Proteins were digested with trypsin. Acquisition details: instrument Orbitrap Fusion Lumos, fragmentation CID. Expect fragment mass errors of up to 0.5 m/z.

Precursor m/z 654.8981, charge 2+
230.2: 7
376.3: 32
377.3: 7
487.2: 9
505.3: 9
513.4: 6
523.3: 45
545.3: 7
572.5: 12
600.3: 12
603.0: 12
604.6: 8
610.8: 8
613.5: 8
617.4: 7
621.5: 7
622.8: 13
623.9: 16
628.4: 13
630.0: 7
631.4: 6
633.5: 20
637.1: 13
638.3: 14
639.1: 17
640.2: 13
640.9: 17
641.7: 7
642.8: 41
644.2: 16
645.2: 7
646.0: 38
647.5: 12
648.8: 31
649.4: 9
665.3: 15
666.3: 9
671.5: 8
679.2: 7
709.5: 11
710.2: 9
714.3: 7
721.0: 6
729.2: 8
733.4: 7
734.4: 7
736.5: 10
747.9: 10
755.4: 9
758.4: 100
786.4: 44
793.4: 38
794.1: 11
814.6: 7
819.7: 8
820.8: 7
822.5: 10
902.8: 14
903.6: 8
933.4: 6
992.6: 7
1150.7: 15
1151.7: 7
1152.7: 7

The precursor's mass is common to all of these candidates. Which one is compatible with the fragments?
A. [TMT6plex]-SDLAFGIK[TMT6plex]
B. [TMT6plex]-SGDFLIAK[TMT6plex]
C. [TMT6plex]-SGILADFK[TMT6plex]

[TMT6plex]-SGILADFK[TMT6plex], listed as C.

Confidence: 99%
Fragment matches: 376.3: y1, 377.3: y1 isotope, 487.2: b3, 505.3: y2-H2O, 523.3: y2, 600.3: b4, 638.3: y3, 646.0: prec-H2O++, 671.5: b5, 709.5: y4, 786.4: b6, 822.5: y5, 933.4: b7, 992.6: y7